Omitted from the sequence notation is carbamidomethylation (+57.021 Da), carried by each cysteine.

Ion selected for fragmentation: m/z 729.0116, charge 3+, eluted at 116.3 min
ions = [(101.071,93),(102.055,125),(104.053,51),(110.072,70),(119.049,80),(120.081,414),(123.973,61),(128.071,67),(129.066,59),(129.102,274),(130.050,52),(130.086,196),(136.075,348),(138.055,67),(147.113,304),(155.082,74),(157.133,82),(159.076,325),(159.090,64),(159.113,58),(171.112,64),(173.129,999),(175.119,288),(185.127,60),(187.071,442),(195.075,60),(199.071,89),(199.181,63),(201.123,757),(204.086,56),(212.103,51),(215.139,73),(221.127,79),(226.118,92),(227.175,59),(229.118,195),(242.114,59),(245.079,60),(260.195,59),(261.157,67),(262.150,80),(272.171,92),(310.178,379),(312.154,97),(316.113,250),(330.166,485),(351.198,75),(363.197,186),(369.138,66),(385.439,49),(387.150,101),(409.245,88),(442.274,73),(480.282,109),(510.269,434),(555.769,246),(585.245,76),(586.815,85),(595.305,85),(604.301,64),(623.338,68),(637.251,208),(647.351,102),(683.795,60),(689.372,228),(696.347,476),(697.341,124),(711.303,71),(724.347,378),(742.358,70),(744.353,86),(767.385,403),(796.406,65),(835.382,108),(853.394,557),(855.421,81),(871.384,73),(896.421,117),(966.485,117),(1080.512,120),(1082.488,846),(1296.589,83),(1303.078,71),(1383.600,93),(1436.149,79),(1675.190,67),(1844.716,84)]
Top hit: SLEVASSQSSENLEEDAVYK [99%]
Mods: none
Chemical formula: C91H145N23O39
Share of listed intensity explained: 42%
Backbone bonds with an ion: 13 of 19
Organism: Homo sapiens
Residues whose order the peaks leave open: S1-L2, V4-Q8, S10-E11
Matched peaks: 101.071 -> immonium Q, 102.055 -> immonium E, 129.102 -> y1-H2O, 130.086 -> y1-NH3, 136.075 -> immonium Y, 147.113 -> y1, 173.129 -> a2, 201.123 -> b2, 310.178 -> y2, 312.154 -> b3-H2O, 316.113 -> int EDA, 330.166 -> b3, 409.245 -> y3, 480.282 -> y4, 595.305 -> y5, 683.795 -> y12-NH3^2, 724.347 -> y6, 835.382 -> y7-H2O, 853.394 -> y7, 966.485 -> y8, 1080.512 -> y9, 1296.589 -> y11, 1383.600 -> y12

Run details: Derived from Homo sapiens. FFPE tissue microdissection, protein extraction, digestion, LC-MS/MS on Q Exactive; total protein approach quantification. Experimental condition: material: colorectal tissue, microdissected cells (FFPE); clinical group: cancer. Acquired with HCD fragmentation.